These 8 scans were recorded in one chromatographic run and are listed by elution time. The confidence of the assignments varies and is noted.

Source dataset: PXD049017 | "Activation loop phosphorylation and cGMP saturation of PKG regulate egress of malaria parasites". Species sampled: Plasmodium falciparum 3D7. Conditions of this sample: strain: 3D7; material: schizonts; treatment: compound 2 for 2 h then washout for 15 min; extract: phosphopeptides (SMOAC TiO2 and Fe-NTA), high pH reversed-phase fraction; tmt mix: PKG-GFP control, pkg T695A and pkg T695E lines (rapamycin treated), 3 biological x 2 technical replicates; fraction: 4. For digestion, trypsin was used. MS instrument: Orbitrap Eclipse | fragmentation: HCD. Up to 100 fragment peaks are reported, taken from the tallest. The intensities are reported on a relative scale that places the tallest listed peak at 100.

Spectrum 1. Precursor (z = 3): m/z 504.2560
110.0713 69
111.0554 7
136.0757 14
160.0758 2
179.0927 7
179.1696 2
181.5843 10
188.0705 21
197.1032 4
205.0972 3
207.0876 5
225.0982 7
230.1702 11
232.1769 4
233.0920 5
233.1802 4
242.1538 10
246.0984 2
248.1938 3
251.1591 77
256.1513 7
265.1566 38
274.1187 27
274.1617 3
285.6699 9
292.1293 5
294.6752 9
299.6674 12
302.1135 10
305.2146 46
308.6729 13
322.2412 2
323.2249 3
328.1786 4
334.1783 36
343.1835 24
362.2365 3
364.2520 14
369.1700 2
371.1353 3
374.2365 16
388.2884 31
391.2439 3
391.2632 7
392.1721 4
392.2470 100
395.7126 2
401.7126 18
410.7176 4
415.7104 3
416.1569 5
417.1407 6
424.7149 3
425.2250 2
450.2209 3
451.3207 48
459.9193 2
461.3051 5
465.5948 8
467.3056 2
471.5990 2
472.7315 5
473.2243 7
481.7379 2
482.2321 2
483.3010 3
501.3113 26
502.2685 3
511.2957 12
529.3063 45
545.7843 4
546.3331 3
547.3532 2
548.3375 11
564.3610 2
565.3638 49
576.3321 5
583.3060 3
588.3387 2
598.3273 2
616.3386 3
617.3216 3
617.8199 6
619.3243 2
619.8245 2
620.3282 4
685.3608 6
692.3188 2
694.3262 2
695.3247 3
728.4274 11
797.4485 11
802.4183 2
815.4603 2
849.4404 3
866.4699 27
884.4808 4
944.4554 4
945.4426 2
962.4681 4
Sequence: [+304.2071]-SHSS[+79.9663]YNK[+304.2071]
Confidence: strong
Other candidates: [+304.2071]-SHS[+79.9663]SYNK[+304.2071], very weak
The fragments leave the site open.
Elemental formula: C50[13C]14H102N13[15N]4O22P
Mass error: -0.8 ppm
Share of listed intensity explained: 54%
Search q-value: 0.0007
Identified fragments (top candidate): 392.2470 -> b1; 110.0713 -> immonium H; 565.3638 -> y2; 451.3207 -> y1; 305.2146 -> cleaved tag; 529.3063 -> b2; 265.1566 -> b2²⁺; 501.3113 -> a2; 343.1835 -> b4-H3PO4²⁺; 136.0757 -> immonium Y; 364.2520 -> a1; 308.6729 -> b3²⁺; 299.6674 -> b3-H2O²⁺; 511.2957 -> b2-H2O; 728.4274 -> y3; 797.4485 -> y4-H3PO4; 548.3375 -> y2-NH3; 225.0982 -> internal-HS; 256.1513 -> b2-H2O²⁺; 685.3608 -> b4-H3PO4; 207.0876 -> internal-HS-H2O; 962.4681 -> b6-H3PO4; 197.1032 -> internal-HS-CO; 392.1721 -> b4²⁺; 884.4808 -> y5-H3PO4; 616.3386 -> b3; 424.7149 -> b5-H3PO4²⁺; 471.5990 -> p-H3PO4³⁺; 598.3273 -> b3-H2O; 481.7379 -> b6-H3PO4²⁺; 547.3532 -> y2-H2O; 588.3387 -> a3

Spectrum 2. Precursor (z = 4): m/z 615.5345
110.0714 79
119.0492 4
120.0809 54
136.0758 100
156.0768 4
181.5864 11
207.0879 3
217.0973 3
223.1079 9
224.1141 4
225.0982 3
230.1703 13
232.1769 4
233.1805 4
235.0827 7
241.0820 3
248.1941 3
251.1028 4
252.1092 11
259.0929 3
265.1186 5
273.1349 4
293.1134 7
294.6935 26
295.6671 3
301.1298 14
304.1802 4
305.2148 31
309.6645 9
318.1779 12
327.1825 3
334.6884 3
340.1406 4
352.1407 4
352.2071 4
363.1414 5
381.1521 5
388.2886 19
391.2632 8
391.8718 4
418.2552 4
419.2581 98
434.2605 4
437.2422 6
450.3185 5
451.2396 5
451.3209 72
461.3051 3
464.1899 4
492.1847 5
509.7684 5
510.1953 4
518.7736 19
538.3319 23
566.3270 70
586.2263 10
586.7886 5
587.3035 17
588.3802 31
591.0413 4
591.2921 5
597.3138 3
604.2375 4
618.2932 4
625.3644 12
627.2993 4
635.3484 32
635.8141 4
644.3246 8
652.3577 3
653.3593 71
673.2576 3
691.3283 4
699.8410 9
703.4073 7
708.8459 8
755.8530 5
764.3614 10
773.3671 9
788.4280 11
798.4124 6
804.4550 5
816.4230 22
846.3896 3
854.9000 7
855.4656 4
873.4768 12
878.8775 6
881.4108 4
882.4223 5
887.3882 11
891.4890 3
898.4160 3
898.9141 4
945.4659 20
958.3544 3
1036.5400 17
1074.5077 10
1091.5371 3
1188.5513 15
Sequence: [+304.2071]-NFSYEENHYS[+79.9663]TDHK[+304.2071]
Confidence: very strong
Other candidates: n/a
Elemental formula: C93[13C]14H154N23[15N]4O37P
Mass error: +0.1 ppm
Share of listed intensity explained: 79%
Identified fragments: 136.0758 -> immonium Y; 419.2581 -> b1; 110.0714 -> immonium H; 451.3209 -> y1; 653.3593 -> b3; 566.3270 -> b2; 120.0809 -> immonium F; 635.3484 -> b3-H2O; 305.2148 -> cleaved tag; 588.3802 -> y2; 294.6935 -> y2²⁺; 538.3319 -> a2; 816.4230 -> b4; 945.4659 -> b5; 518.7736 -> y6-H3PO4²⁺; 587.3035 -> y7-H3PO4²⁺; 1036.5400 -> y6-H3PO4; 1188.5513 -> b7; 301.1298 -> internal-HY; 873.4768 -> y5-H3PO4; 625.3644 -> a3; 887.3882 -> b12-H3PO4²⁺; 252.1092 -> internal-NH; 788.4280 -> a4; 1074.5077 -> b6; 773.3671 -> y10-H3PO4²⁺; 223.1079 -> internal-SY-CO; 708.8459 -> y9-H3PO4²⁺; 644.3246 -> y8-H3PO4²⁺; 391.2632 -> a1; 293.1134 -> internal-YE; 854.9000 -> y11-H3PO4²⁺; 703.4073 -> y3; 437.2422 -> y5-H3PO4²⁺; 798.4124 -> b4-H2O; 265.1186 -> internal-YE-CO; 363.1414 -> internal-ENH-H2O; 381.1521 -> internal-ENH; 804.4550 -> y4; 591.2921 -> p-H3PO4⁴⁺ iso1; 510.1953 -> internal-EENH; 224.1141 -> internal-NH-CO; 898.9141 -> y12-H3PO4²⁺ iso1; 591.0413 -> p-H3PO4⁴⁺; 352.2071 -> y3²⁺; 251.1028 -> internal-SY; 273.1349 -> internal-HY-CO; 259.0929 -> internal-EE; 898.4160 -> y12-H3PO4²⁺; 241.0820 -> internal-EE-H2O

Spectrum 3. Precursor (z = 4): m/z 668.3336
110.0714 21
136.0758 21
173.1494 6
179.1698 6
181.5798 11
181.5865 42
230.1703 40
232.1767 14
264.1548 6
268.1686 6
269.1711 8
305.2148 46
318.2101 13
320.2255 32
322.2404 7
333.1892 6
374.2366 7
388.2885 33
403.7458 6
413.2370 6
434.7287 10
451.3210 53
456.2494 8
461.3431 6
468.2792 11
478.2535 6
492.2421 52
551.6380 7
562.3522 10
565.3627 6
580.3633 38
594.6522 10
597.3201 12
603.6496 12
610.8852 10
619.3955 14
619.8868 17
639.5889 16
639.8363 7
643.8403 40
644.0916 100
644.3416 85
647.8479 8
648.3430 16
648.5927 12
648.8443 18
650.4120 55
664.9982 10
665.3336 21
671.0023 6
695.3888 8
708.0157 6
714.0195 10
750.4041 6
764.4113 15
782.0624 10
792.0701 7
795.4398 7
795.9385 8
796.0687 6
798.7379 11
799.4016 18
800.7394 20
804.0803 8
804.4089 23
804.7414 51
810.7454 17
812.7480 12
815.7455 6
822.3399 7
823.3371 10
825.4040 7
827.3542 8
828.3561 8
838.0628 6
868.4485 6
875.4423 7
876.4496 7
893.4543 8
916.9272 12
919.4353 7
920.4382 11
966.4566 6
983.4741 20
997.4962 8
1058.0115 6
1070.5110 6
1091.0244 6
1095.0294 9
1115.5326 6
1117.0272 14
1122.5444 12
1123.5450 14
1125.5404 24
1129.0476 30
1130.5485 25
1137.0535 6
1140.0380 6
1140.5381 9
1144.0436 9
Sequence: [+304.2071]-YERDDTK[+304.2071]YES[+79.9663]DEK[+304.2071]
Confidence: strong
Other candidates: n/a
Elemental formula: C94[13C]21H180N21[15N]6O42P
Mass error: +0.4 ppm
Share of listed intensity explained: 36%
Identified fragments: 644.0916 -> p-H3PO4⁴⁺ iso1; 644.3416 -> p-H3PO4⁴⁺ iso2; 451.3210 -> y1; 492.2421 -> b5²⁺; 305.2148 -> cleaved tag; 643.8403 -> p-H3PO4⁴⁺; 580.3633 -> y2; 136.0758 -> immonium Y; 983.4741 -> b5; 764.4113 -> y4-H3PO4; 597.3201 -> b2; 603.6496 -> b9³⁺; 468.2792 -> b1; 434.7287 -> b4²⁺; 562.3522 -> y2-H2O; 795.9385 -> y8-H3PO4²⁺ iso1; 695.3888 -> y3; 893.4543 -> y5-H3PO4; 795.4398 -> y8-H3PO4²⁺; 750.4041 -> b7-NH3²⁺; 868.4485 -> b4; 966.4566 -> b5-NH3

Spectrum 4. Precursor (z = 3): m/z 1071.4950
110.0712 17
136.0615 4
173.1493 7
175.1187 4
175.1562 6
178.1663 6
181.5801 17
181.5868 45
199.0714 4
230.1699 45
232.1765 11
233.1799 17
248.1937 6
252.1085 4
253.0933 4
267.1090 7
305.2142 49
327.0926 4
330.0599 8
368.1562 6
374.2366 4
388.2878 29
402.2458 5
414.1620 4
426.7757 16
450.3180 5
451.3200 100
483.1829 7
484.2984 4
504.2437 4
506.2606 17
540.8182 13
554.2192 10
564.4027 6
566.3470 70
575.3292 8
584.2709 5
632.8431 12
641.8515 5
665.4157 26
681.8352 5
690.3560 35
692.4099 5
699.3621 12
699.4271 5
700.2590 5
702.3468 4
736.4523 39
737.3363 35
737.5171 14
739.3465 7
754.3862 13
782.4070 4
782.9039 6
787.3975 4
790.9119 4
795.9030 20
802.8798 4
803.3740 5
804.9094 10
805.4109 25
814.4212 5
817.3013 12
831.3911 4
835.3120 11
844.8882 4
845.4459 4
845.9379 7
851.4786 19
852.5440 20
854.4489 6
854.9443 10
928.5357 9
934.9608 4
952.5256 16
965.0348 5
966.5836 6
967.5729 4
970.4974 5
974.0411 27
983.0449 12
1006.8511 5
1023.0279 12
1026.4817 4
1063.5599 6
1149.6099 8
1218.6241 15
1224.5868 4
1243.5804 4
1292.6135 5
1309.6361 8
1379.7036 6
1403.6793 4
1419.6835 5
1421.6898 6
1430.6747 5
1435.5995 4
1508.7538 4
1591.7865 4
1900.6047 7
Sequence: [+304.2071]-K[+304.2071]DNNS[+79.9663]DDQTVC[+57.0215]S[+79.9663]QTDAVDK[+304.2071]
Confidence: very strong
Other candidates: n/a
Elemental formula: C106[13C]21H211N29[15N]6O54P2S
Mass error: +2.1 ppm
Share of listed intensity explained: 45%
Identified fragments: 451.3200 -> y1; 566.3470 -> y2; 305.2142 -> cleaved tag; 736.4523 -> y4; 690.3560 -> b7-H3PO4²⁺; 665.4157 -> y3; 852.5440 -> b2; 851.4786 -> y5; 426.7757 -> b2²⁺; 952.5256 -> y6; 737.5171 -> b1; 754.3862 -> b8-H3PO4²⁺; 540.8182 -> b4²⁺; 632.8431 -> b6-H3PO4²⁺; 804.9094 -> b9-H3PO4²⁺; 854.9443 -> b10-H3PO4²⁺ iso1; 1149.6099 -> y8-H3PO4; 1309.6361 -> y9-H3PO4; 575.3292 -> b5-H3PO4²⁺; 739.3465 -> b7²⁺; 854.4489 -> b10-H3PO4²⁺; 1379.7036 -> b7-H3PO4; 966.5836 -> b3; 1063.5599 -> y7-NH3; 681.8352 -> b6²⁺; 803.3740 -> b8²⁺; 844.8882 -> b9-H2O²⁺

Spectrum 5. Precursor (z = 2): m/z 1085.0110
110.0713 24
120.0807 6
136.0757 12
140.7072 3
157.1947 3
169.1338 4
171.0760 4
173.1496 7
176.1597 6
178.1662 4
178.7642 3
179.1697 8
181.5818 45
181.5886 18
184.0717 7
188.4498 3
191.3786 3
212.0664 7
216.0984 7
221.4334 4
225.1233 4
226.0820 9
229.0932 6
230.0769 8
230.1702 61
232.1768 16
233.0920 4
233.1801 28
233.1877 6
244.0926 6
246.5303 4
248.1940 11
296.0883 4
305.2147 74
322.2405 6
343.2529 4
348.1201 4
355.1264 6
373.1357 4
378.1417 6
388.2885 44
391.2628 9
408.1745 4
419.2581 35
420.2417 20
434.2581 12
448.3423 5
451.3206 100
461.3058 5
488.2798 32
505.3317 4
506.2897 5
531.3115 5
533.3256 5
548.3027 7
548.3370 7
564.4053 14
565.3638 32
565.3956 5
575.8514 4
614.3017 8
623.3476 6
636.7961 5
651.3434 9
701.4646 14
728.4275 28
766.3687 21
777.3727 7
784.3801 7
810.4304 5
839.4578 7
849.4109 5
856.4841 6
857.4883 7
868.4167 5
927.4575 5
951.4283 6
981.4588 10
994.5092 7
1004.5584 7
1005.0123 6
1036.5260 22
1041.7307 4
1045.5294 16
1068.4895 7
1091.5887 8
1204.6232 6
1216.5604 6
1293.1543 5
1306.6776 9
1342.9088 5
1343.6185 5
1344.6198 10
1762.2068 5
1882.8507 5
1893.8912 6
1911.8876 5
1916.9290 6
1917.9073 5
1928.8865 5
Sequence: [+304.2071]-NSYDT[+79.9663]NSFQYNK[+304.2071]
Confidence: moderate
Other candidates: [+304.2071]-NS[+79.9663]YDTNSFQYNK[+304.2071], very weak
The fragments leave the site open.
Identified fragments (top candidate): 451.3206 -> y1; 305.2147 -> cleaved tag; 419.2581 -> b1; 565.3638 -> y2; 488.2798 -> b2-H2O; 728.4275 -> y3; 766.3687 -> b4-H2O; 136.0757 -> immonium Y; 981.4588 -> b6-H3PO4; 391.2628 -> a1; 651.3434 -> b3-H2O; 784.3801 -> b4; 1068.4895 -> b7-H3PO4; 839.4578 -> y4-NH3; 548.3370 -> y2-NH3; 1204.6232 -> y7; 856.4841 -> y4; 120.0807 -> immonium F; 506.2897 -> b2; 1343.6185 -> b9-H3PO4

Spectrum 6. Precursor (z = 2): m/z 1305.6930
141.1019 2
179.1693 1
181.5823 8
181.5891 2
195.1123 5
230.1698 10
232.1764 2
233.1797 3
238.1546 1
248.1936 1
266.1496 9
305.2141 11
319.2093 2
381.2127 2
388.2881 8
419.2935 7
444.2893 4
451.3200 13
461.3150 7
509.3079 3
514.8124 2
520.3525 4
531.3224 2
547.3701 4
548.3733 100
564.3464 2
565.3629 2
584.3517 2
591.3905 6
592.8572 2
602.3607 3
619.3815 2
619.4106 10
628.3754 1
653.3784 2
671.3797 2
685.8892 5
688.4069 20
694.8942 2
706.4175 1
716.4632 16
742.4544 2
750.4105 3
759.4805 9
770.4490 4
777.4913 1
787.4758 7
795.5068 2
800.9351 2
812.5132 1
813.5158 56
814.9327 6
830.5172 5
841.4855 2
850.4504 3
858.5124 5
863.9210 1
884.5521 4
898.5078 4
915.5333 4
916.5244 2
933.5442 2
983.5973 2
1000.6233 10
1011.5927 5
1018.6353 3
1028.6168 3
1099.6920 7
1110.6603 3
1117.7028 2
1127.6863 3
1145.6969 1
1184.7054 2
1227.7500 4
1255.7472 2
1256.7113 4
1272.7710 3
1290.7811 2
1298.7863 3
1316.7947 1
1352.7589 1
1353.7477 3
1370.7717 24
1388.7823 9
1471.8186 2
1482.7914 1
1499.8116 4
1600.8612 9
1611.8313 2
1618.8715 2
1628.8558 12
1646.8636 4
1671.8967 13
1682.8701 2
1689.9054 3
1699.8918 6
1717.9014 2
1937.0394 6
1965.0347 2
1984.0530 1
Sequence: [+304.2071]-RSAS[+79.9663]VAGIVGADEEAPPAPK[+304.2071]
Confidence: strong
Other candidates: n/a
Elemental formula: C98[13C]14H187N26[15N]4O38P
Mass error: +0.1 ppm
Share of listed intensity explained: 63%
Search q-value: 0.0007
Identified fragments: 548.3733 -> y2; 813.5158 -> y5; 1370.7717 -> b12-H3PO4; 688.4069 -> b4-H3PO4; 716.4632 -> y4; 451.3200 -> y1; 1628.8558 -> b14-H3PO4; 305.2141 -> cleaved tag; 619.4106 -> y3; 266.1496 -> internal-APP; 461.3150 -> b1; 787.4758 -> b5-H3PO4; 814.9327 -> b14-H3PO4²⁺; 1699.8918 -> b15-H3PO4; 591.3905 -> a3; 195.1123 -> internal-PP; 858.5124 -> b6-H3PO4; 685.8892 -> b12-H3PO4²⁺; 1499.8116 -> b13-H3PO4; 915.5333 -> b7-H3PO4; 1256.7113 -> p-H3PO4²⁺; 520.3525 -> a2; 884.5521 -> y6; 1028.6168 -> b8-H3PO4; 1127.6863 -> b9-H3PO4; 750.4105 -> b13-H3PO4²⁺; 850.4504 -> b15-H3PO4²⁺; 602.3607 -> b3-NH3; 531.3224 -> b2-NH3; 619.3815 -> b3; 1965.0347 -> b18-H3PO4; 1255.7472 -> b11-H3PO4; 1184.7054 -> b10-H3PO4; 592.8572 -> b10-H3PO4²⁺; 863.9210 -> b14²⁺; 628.3754 -> b11-H3PO4²⁺

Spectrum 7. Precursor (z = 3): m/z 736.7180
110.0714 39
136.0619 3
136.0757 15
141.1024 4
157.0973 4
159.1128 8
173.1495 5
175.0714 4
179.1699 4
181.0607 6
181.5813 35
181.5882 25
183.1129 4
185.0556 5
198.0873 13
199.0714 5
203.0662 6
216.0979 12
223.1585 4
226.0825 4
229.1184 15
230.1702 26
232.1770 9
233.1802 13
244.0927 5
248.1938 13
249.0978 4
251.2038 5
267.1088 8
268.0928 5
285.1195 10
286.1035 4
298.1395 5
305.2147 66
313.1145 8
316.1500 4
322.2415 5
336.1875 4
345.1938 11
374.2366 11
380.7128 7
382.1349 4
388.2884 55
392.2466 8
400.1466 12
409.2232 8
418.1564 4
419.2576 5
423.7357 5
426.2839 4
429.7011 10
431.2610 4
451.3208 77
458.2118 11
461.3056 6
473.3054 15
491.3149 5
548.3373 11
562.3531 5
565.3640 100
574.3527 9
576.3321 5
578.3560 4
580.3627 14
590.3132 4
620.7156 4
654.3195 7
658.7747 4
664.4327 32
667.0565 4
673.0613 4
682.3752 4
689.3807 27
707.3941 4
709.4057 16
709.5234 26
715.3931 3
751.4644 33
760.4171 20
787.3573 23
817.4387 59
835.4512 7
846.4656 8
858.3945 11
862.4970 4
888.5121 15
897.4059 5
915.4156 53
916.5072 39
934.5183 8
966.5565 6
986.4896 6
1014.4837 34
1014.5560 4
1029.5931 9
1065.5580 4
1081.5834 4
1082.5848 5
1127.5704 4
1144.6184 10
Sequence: [+304.2071]-SVT[+79.9663]DAGVIDSQSVNK[+304.2071]
Confidence: strong
Other candidates: [+304.2071]-S[+79.9663]VTDAGVIDSQSVNK[+304.2071], very weak
The fragments leave the site open.
Elemental formula: C78[13C]14H157N20[15N]4O35P
Mass error: -0.5 ppm
Share of listed intensity explained: 57%
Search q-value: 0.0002
Identified fragments (top candidate): 565.3640 -> y2; 451.3208 -> y1; 305.2147 -> cleaved tag; 817.4387 -> b6-H3PO4; 915.4156 -> b6; 916.5072 -> b7-H3PO4; 1014.4837 -> b7; 751.4644 -> y4; 664.4327 -> y3; 689.3807 -> b4-H3PO4; 787.3573 -> b4; 760.4171 -> b5-H3PO4; 473.3054 -> b2-H2O; 229.1184 -> internal-ID; 198.0873 -> internal-SQ-H2O; 216.0979 -> internal-SQ; 548.3373 -> y2-NH3; 858.3945 -> b5; 1144.6184 -> b9-H3PO4; 574.3527 -> b3-H3PO4; 1029.5931 -> b8-H3PO4; 392.2466 -> b1; 654.3195 -> b3-H2O; 966.5565 -> y6; 203.0662 -> internal-DS; 986.4896 -> a7; 298.1395 -> internal-IDS-H2O; 1082.5848 -> y7 iso1; 185.0556 -> internal-DS-H2O; 897.4059 -> b6-H2O; 491.3149 -> b2; 244.0927 -> internal-DAG; 175.0714 -> internal-DS-CO; 157.0973 -> internal-GV; 1127.5704 -> b8; 1081.5834 -> y7; 862.4970 -> y5-NH3; 431.2610 -> y5-H2O²⁺; 418.1564 -> internal-DSQS; 316.1500 -> internal-IDS

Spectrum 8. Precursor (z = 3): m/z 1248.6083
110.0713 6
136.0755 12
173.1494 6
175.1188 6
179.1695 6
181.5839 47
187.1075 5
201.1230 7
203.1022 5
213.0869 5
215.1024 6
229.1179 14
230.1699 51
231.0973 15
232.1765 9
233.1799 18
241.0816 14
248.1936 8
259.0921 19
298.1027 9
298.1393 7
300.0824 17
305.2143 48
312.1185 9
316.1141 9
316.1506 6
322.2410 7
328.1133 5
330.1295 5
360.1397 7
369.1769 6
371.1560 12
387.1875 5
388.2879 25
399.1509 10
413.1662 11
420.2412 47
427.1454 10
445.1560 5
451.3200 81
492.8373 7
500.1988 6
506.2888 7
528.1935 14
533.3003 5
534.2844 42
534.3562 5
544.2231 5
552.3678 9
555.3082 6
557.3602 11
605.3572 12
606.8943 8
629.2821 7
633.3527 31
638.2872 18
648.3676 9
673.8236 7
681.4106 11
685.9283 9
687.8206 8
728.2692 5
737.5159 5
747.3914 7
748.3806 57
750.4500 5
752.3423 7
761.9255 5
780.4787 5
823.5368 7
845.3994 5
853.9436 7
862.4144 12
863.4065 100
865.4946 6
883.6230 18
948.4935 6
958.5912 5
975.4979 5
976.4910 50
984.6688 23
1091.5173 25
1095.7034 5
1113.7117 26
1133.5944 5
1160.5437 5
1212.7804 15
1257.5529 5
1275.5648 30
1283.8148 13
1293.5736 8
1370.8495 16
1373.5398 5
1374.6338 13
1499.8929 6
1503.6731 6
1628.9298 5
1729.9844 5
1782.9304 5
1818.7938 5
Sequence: [+304.2071]-NNVDDLDS[+79.9663]DVEEADVTEESAVETK[+304.2071]K[+304.2071]
Confidence: strong
Other candidates: n/a
Elemental formula: C135[13C]21H255N32[15N]6O64P
Mass error: -2.7 ppm
Share of listed intensity explained: 28%
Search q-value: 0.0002
Identified fragments: 451.3200 -> y1; 305.2143 -> cleaved tag; 1113.7117 -> y4; 984.6688 -> y3; 883.6230 -> y2; 1370.8495 -> y7; 1212.7804 -> y5; 1283.8148 -> y6; 862.4144 -> b5; 557.3602 -> y4²⁺; 298.1027 -> internal-EAD-H2O; 685.9283 -> y7²⁺; 316.1141 -> internal-EAD; 606.8943 -> y5²⁺; 492.8373 -> y3²⁺; 360.1397 -> internal-TEE; 298.1393 -> internal-DVT-H2O; 747.3914 -> b4; 865.4946 -> y10²⁺; 316.1506 -> internal-DVT; 1499.8929 -> y8; 1628.9298 -> y9; 1095.7034 -> y4-H2O; 445.1560 -> internal-EEAD; 975.4979 -> b6; 845.3994 -> b5-NH3; 1729.9844 -> y10; 533.3003 -> b2; 750.4500 -> y8²⁺; 330.1295 -> internal-VDD; 387.1875 -> internal-ADVT